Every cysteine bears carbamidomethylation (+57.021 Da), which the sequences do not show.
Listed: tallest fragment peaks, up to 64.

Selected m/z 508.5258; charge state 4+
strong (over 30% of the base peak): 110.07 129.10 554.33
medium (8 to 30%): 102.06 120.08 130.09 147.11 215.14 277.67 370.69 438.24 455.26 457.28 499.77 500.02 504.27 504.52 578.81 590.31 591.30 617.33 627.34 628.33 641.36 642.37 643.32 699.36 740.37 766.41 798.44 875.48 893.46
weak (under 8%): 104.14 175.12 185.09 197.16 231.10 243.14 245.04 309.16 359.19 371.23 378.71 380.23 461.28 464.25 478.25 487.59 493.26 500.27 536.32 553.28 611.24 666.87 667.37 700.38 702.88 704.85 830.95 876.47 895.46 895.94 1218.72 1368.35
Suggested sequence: KLEEGAAVKETPHSPPGGVK
Posterior probability: 0.99
Mods: none
Precursor error: -2.7 ppm
Matched intensity: 70%
Protein: CapZ-interacting protein (RCSD1, Q6JBY9)
Position in protein: 338-357
Protein's organism: Homo sapiens
Precursor neutral mass: 2030.074 Da
Labelled peaks: 147.11 y1+, 457.28 y5+, 554.33 y6+, 277.67 y6++, 641.36 y7+, 875.48 y9+, 438.24 y9++, 553.28 y11++, 617.33 y12++, 666.87 y13++, 766.41 y16++, 830.95 y17++, 895.46 y18++, 371.23 b3+, 500.27 b4+, 628.33 b6+, 699.36 b7+, 798.44 b8+, 578.81 b11++, 627.34 b12++, 464.25 b13+++, 493.26 b14+++, 893.46 b18++, 129.10 y1-H2O+, 130.09 y1-NH3+, 455.26 b9-NH3++, 504.27 precursor-NH3++++, 185.09 internal SP, 215.14 internal LE-CO, 231.10 internal ET, 243.14 internal LE, 309.16 internal PPGG, 359.19 internal KET, 102.06 imm. E, 110.07 imm. H, 504.52 precursor-NH3++++ 13C

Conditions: Sample source (organism): Homo sapiens. Peptides were produced with trypsin as the protease. Fragmentation technique: HCD.